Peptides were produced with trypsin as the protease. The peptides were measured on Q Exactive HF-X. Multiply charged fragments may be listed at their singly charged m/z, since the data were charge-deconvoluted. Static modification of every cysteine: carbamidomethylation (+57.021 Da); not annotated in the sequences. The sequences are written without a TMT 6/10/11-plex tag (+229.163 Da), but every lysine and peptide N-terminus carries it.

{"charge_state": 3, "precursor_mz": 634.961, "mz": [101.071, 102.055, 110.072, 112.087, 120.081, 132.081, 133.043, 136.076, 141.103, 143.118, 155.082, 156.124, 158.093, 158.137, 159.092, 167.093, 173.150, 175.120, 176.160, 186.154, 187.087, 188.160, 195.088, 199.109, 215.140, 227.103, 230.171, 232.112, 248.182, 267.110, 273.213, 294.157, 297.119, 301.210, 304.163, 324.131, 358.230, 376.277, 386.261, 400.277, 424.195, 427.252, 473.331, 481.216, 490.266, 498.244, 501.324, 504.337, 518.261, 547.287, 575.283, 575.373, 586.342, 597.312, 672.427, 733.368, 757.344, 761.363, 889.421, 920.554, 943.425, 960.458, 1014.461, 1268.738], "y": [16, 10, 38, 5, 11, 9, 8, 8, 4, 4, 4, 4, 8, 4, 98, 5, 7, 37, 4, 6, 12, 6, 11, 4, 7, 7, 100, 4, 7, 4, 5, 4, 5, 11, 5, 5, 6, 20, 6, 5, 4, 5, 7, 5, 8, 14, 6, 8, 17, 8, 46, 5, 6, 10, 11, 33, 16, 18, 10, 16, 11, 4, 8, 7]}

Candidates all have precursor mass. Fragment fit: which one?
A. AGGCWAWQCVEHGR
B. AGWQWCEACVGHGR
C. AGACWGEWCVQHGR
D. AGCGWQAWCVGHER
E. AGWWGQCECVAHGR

AGCGWQAWCVGHER, candidate D. Number of matched b and y ions: 8 for A, 3 for B, 3 for C, 14 for D and 3 for E.

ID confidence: 0.99
Labelled peaks: whole tag (230.17), imm. W (159.09), b4 (575.28), imm. H (110.07), y1 (175.12), a5 (733.37), b5 (761.36), b3 (518.26), y6 (757.34), imm. Q (101.07), y4 (498.24), b1 (301.21), y7 (943.43), int GH (195.09), b6 (889.42), y5 (597.31), imm. E (102.06), a3 (490.27), y1-17 (158.09), imm. C(cam) (133.04), a4 (547.29), y8 (1014.46), b2 (358.23), a1 (273.21), imm. R-17 (112.09), int GH-28 (167.09), y2 (304.16), y4-17 (481.22), int GHE (324.13), b7 (960.46), int HE (267.11), y3-17 (424.20), int VGH (294.16)